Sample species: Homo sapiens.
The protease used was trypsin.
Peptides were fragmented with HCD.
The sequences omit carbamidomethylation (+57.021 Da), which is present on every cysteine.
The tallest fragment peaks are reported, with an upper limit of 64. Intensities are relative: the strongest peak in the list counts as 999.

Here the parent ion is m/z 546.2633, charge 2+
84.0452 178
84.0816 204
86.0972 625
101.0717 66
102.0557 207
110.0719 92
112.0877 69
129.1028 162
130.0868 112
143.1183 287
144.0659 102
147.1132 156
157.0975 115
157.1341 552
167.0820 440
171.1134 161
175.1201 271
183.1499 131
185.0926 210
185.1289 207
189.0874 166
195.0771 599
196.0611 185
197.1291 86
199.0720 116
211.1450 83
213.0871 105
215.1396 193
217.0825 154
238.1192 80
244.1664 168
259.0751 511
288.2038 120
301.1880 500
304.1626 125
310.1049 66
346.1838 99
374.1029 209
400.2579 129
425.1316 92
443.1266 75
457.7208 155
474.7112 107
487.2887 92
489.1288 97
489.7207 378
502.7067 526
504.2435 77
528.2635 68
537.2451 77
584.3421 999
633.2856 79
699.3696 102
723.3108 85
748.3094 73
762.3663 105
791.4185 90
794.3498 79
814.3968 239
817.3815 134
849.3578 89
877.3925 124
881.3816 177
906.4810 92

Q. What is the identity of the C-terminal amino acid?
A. Arginine, written R.

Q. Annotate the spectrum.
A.
| m/z | ion |
|---|---|
| 175.1201 | y1 |
| 537.2451 | y4 |
| 723.3108 | y6 |
| 794.3498 | y7 |
| 881.3816 | y8 |
| 489.7207 | y9^2 |
| 211.1450 | b2 |
| 817.3815 | y8-CH4SO |
| 457.7208 | y9-CH4SO^2 |
| 183.1499 | a2 |
| 84.0452 | Imm-Q-NH3 |
| 86.0972 | Imm-L/I |
| 101.0717 | Imm-Q |
| 112.0877 | Imm-R-NH3 |

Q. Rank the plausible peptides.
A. LPSAADM[Oxidation]QSR
Conf.: confident

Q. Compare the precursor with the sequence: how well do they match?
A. With a calculated m/z of 546.2611, the error comes to +4.0 ppm.

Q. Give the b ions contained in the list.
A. b2.

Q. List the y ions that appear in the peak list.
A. y1, y4, y6, y7, y8 and y9.

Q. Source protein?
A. E3 ubiquitin-protein ligase MYCBP2 (MYCBP2, O75592), residues 1159 to 1168.